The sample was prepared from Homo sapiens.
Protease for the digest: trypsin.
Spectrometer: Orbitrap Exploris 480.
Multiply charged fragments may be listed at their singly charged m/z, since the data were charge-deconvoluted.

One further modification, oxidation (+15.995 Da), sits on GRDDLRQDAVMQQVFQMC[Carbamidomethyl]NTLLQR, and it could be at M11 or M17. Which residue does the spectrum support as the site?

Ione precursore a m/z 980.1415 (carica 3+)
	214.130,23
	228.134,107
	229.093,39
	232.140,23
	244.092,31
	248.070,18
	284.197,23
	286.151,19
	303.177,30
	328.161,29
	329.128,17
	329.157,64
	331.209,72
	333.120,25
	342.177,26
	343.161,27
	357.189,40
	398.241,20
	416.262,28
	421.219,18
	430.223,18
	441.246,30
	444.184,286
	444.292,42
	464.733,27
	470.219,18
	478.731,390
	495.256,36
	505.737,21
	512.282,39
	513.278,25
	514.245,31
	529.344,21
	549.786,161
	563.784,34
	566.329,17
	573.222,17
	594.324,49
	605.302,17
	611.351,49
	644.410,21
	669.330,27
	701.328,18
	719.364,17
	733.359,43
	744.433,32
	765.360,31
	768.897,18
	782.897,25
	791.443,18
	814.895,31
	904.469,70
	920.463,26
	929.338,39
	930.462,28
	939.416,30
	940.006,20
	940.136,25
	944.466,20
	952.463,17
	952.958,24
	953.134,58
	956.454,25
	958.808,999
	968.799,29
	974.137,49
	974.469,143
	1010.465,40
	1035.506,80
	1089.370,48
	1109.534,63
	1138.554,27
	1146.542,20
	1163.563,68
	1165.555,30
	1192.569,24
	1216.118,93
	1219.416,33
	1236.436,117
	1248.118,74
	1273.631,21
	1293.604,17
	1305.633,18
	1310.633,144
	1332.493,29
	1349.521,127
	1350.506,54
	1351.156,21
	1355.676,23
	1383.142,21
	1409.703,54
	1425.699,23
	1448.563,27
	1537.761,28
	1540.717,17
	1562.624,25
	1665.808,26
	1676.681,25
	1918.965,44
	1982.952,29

M11 bears the modification, and the peptide is GRDDLRQDAVM[Oxidation]QQVFQMC[Carbamidomethyl]NTLLQR. Agreement with y8 at 1035.506, y9 at 1163.563 and y10 at 1310.633 is found for M11 but not for M17.

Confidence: firm
Peak identities: 303.177 is y2; 416.262 is y3; 529.344 is y4; 744.433 is y6; 904.469 is y7; 1035.506 is y8; 1163.563 is y9; 1310.633 is y10; 1409.703 is y11; 1537.761 is y12; 1665.808 is y13; 1982.952 is y16; 1248.118 is y20++; 1305.633 is y21++; 214.130 is b2; 329.157 is b3; 444.184 is b4; 357.189 is b6++; 421.219 is b7++; 956.454 is b8; 478.731 is b8++; 514.245 is b9++; 563.784 is b10++; 701.328 is b12++; 765.360 is b13++; 814.895 is b14++; 952.463 is b16++; 286.151 is y2-NH3; 1146.542 is y9-NH3; 1293.604 is y10-NH3; 1918.965 is y16-CH4SO; 1216.118 is y20-CH4SO++; 1273.631 is y21-CH4SO++; 470.219 is b8-NH3++; 1010.465 is b9-NH3; 505.737 is b9-NH3++; 1109.534 is b10-NH3; 958.808 is precursor-CH4SO+++; 974.137 is precursor-H2O+++; 974.469 is precursor-NH3+++; 513.278 is internal DLRQ; 952.958 is b16++ 13C